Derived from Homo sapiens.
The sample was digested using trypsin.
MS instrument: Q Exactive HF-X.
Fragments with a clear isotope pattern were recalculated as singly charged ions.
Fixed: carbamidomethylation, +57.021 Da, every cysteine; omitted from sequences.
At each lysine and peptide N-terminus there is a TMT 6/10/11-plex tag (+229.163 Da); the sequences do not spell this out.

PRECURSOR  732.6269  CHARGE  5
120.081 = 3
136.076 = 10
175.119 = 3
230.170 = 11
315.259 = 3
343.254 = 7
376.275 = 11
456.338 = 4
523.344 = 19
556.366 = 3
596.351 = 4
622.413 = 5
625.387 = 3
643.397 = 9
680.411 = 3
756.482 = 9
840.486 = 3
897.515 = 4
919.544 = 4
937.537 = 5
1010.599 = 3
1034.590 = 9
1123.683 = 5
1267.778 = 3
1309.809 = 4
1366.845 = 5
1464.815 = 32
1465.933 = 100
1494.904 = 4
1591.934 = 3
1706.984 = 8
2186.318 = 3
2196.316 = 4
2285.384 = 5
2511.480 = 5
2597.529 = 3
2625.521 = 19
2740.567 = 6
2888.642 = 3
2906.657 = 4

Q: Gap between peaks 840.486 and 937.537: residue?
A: Gap: 97.051 | Match: proline (P) | Residue mass: 97.053

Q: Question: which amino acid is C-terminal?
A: Lysine, i.e. K.

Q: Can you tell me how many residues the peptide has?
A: A total of 25 residues.

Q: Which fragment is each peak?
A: y1 +K at 376.28, y2 +F at 523.34, y3 +V at 622.41, y5 +SM at 840.49, y6 +P at 937.54, y7 +P at 1034.59, y19 at 2740.57, b1 +L at 343.25, b3 +VN at 556.37, b4 +S at 643.40, b5 +L at 756.48, b6 +Y at 919.54, b14 at 2186.32, b15 +V at 2285.38, b17 +PE at 2511.48, b18 +N at 2625.52, b21 +PPS at 2906.66, b4-H2O at 625.39, b21-H2O at 2888.64, a1 at 315.26, a18 at 2597.53, imm(F) at 120.08, imm(Y) at 136.08, intact tag at 230.17

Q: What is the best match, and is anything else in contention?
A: LVNSLYPDGSKPVKVPENPPSMVFK
Conf.: near certain, 99%
Other possibilities: none found